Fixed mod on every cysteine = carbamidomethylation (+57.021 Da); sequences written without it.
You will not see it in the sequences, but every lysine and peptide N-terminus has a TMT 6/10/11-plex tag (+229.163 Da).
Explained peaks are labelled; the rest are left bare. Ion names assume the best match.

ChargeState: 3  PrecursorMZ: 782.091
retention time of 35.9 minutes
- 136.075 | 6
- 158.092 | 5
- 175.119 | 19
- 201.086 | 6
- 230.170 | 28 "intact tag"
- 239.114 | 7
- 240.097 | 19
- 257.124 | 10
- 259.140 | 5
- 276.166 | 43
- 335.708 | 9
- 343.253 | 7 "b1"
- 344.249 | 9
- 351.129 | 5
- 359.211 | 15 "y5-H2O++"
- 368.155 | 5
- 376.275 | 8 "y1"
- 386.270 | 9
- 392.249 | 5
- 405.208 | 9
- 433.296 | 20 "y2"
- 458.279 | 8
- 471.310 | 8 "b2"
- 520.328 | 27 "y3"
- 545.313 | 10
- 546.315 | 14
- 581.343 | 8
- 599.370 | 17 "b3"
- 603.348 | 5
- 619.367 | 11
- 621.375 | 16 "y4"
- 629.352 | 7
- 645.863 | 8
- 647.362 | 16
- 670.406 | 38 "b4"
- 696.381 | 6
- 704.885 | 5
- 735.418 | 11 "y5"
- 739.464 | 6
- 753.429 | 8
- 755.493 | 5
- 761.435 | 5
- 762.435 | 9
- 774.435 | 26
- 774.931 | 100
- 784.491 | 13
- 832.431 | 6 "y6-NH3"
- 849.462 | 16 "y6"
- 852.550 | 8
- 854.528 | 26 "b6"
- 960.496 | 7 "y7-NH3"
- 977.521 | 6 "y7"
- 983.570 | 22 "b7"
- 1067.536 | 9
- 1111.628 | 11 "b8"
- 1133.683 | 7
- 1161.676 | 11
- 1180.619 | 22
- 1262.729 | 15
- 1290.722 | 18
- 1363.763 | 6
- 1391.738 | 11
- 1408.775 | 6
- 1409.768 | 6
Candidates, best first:
* LQQALAEQQQQNNTSGK: 99%
Elemental formula: C92[13C]8H168N28[15N]2O34
Monoisotopic mass: 2343.2548 Da
Explained intensity: 34%
From protein: Mediator of RNA polymerase II transcription subunit 31 (MED31, Q9Y3C7)
Protein's organism: Homo sapiens
Observed mass: 2343.251 Da

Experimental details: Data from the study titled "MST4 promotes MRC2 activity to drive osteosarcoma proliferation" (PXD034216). Taxonomy: Homo sapiens. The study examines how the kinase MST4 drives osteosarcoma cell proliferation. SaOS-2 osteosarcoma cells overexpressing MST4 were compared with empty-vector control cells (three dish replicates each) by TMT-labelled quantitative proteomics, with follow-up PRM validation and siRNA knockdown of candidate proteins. Conditions of this sample: strain: SaOS-2; material: osteosarcoma cells; tmt mix: MST4 overexpression and empty vector control, three replicates each. The peptides result from digestion with trypsin. Spectra from Orbitrap Fusion, fragmentation method HCD.